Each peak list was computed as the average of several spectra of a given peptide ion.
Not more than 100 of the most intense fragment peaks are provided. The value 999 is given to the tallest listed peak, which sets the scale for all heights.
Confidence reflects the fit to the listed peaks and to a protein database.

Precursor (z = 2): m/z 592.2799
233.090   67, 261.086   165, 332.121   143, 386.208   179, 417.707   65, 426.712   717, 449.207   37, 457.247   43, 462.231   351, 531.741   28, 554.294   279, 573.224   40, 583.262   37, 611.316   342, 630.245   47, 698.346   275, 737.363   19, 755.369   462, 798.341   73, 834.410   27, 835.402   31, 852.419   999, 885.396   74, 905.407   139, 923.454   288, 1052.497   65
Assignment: MEAPGSGPAPGGR
Chance of being right: 99%
Alternatives: none in contention
Modifications: none; Formula: C48H78N16O17S; Monoisotopic mass: 1182.5452 Da; Bond coverage: 9 of 12
Explained peaks:
mz,ion
233.090,a2
261.086,b2
332.121,b3
386.208,y4
417.707,y10-H2O++
426.712,y10++
457.247,y5
462.231,y11++
554.294,y6
573.224,b6
583.262,p-H2O++
611.316,y7
630.245,b7
698.346,y8
737.363,y9-H2O
755.369,y9
834.410,y10-H2O
852.419,y10
923.454,y11
1052.497,y12

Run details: Sample organism: Zea mays. Method used for fragmentation: CID.